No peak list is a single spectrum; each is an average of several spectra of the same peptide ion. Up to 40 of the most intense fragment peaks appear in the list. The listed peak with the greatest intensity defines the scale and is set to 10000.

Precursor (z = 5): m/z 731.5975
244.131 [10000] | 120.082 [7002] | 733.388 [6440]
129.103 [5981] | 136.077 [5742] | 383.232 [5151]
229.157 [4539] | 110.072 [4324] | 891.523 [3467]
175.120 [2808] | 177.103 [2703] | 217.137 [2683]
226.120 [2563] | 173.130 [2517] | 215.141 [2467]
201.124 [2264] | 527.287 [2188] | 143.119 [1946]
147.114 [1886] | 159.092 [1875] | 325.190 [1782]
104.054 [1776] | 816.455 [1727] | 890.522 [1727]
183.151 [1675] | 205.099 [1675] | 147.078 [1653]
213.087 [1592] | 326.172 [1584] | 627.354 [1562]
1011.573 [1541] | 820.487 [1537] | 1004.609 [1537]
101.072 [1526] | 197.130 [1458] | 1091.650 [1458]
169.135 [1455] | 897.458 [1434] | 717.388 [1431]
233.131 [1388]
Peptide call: MRPGDVLGALTGDIGLDGADIGKIAVHPAHVYVAVR (prob. 60%)
Assigned peaks: 136.08 = immonium Y | 110.07 = immonium H | 175.12 = y1 | 104.05 = immonium M | 1011.57 = y9 | 897.46 = b9

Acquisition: Source organism: Escherichia coli. Peptide fragmentation: HCD.